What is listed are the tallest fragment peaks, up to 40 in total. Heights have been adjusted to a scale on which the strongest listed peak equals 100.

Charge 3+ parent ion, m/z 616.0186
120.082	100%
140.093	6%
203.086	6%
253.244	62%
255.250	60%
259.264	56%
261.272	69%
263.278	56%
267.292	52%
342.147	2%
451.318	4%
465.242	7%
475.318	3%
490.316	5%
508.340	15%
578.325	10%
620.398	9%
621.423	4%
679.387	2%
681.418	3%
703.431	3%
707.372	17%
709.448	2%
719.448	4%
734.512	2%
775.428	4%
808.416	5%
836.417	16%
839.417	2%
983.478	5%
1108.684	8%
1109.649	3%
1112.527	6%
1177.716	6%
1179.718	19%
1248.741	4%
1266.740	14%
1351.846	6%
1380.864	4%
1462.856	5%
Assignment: [+304.2071]-C[+57.0215]LEEFELLGK[+304.2071] (confidence 0.90)
Modified residues: a TMTpro tag on the N-terminus, carbamidomethylation on C1 and a TMTpro tag on K10; Mass error: +7.4 ppm; Intensity explained: 29%; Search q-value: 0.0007; Neutral mass: 1845.034 Da; Order not fixed by the main ion series: none
Identified fragments:
451.318 → y1
508.340 → y2
621.423 → y3
734.512 → y4
465.242 → b1
578.325 → b2
707.372 → b3
836.417 → b4
983.478 → b5
1112.527 → b6
679.387 → a3
808.416 → a4
120.082 → Imm-F

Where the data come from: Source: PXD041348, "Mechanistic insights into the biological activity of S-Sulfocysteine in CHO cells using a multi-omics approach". Taxonomy: Cricetulus griseus. Sample details: run type: fraction series; strain: CHO-K1 GS; material: cells; extract: tryptic peptides, high pH reversed-phase fraction; fraction: fraction 2. Protein digestion was performed with trypsin. Instrument: timsTOF Pro.